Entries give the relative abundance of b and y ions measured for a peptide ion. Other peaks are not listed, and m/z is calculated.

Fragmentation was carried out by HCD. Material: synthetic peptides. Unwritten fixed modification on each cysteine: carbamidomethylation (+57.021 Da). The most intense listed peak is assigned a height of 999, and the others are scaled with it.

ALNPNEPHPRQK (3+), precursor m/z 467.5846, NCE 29
[147.113, 28] (y1);
[185.128, 224] (b2);
[299.171, 59] (b3);
[381.722, 63] (y6++);
[485.741, 15] (b9++);
[503.265, 76] (y8++);
[528.325, 118] (y4);
[551.791, 999] (y9++);
[608.813, 799] (y10++);
[665.355, 37] (y11++);
[762.437, 160] (y6);
[891.480, 36] (y7)

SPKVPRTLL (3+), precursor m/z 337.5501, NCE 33
[132.102, 999] (y1);
[157.097, 933] (b3++);
[185.092, 466] (b2);
[245.186, 39] (y2);
[313.187, 340] (b3);
[333.208, 724] (b6++);
[383.732, 380] (b7++);
[412.255, 355] (b4);
[462.305, 24] (y8++);
[502.335, 130] (y4);
[599.388, 837] (y5);
[665.409, 21] (b6);
[698.456, 257] (y6);
[766.457, 94] (b7);
[826.551, 159] (y7)

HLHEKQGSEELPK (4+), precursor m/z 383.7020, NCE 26
[122.586, 26] (y2++);
[147.113, 207] (y1);
[179.128, 37] (y3++);
[194.608, 129] (b3++);
[244.166, 999] (y2);
[251.150, 164] (b2);
[259.130, 26] (b4++);
[277.480, 34] (b7+++);
[306.491, 47] (b8+++);
[349.505, 155] (b9+++);
[351.687, 22] (y6++);
[357.250, 244] (y3);
[387.206, 52] (b6++);
[388.209, 45] (b3);
[392.520, 227] (b10+++);
[415.717, 100] (b7++);
[430.214, 53] (b11+++);
[459.233, 154] (b8++);
[486.292, 300] (y4);
[517.252, 34] (b4);
[523.754, 252] (b9++);
[588.276, 534] (b10++);
[615.335, 118] (y5);
[644.818, 94] (b11++)

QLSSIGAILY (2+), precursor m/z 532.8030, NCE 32
[182.081, 999] (y1);
[242.150, 313] (b2);
[295.165, 541] (y2);
[529.298, 206] (b5);
[657.357, 542] (b7);
[770.441, 280] (b8)

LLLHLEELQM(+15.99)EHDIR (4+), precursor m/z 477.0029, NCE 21
[175.119, 4] (y1);
[227.175, 112] (b2);
[270.648, 7] (y4++);
[288.203, 79] (y2);
[315.480, 5] (y7+++);
[353.175, 7] (y8+++);
[360.226, 14] (b6++);
[403.230, 6] (y3);
[408.687, 7] (y6++);
[424.747, 9] (b7++);
[472.716, 13] (y7++);
[501.594, 6] (b12+++);
[522.584, 100] (y12+++);
[529.258, 32] (y8++);
[539.936, 19] (b13+++);
[560.279, 999] (y13+++);
[593.780, 47] (y9++);
[597.973, 540] (y14+++);
[658.301, 47] (y10++);
[669.331, 6] (y5);
[683.358, 7] (b11++);
[714.843, 114] (y11++);
[783.372, 10] (y12++);
[816.367, 5] (y6);
[848.488, 16] (b7)